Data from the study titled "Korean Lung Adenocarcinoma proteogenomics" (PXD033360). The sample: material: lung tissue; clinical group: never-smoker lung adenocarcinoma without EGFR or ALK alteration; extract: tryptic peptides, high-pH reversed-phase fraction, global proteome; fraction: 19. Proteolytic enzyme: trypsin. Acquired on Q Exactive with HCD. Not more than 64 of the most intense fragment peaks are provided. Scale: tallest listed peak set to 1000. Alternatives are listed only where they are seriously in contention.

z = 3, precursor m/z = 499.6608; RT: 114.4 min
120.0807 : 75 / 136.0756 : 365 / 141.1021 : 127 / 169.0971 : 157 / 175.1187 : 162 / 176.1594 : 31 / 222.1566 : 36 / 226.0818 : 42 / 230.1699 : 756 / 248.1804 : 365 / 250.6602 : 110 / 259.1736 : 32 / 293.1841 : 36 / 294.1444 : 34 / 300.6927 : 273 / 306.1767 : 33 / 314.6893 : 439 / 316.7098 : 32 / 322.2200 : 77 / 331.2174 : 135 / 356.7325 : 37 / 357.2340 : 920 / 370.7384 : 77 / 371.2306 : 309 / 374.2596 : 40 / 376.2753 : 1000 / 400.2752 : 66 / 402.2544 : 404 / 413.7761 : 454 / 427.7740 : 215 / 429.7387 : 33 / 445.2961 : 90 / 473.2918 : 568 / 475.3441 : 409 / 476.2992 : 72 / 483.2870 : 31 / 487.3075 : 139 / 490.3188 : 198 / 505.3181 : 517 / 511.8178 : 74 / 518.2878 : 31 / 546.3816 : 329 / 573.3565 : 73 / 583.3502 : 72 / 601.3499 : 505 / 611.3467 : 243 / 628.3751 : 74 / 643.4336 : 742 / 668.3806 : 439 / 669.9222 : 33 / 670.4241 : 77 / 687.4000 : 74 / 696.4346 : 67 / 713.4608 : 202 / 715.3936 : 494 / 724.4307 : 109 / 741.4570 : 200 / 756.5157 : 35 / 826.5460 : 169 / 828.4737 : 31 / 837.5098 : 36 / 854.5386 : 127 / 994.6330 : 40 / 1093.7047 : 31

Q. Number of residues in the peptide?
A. Length: 9 residues.

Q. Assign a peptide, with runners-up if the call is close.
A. [TMT6plex]-RNQLLPAVK[TMT6plex], probability 0.99

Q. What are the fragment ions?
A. y1 at 376.2753, cleaved tag at 230.1699, y4 at 643.4336, b3++ at 314.6893, y2 at 475.3441, y3 at 546.3816, b4++ at 371.2306, b3-NH3 at 611.3467, b5++ at 427.7740, a4 at 713.4608, b4 at 741.4570, a5 at 826.5460, b5 at 854.5386, b2++ at 250.6602, b4-NH3 at 724.4307, y4++ at 322.2200, b7++ at 511.8178, b3 at 628.3751, b6++ at 476.2992, b5-NH3 at 837.5098, y5 at 756.5157, b3-NH3++ at 306.1767, b2-NH3 at 483.2870
Probable second peptide in the scan: [TMT6plex]-TAAQNLYEK[TMT6plex], 3+, precursor 499.29. Ions: b2 at 402.2544, b3 at 473.2918, y2 at 505.3181, b4 at 601.3499, y3 at 668.3806, b5 at 715.3936, b6 at 828.4737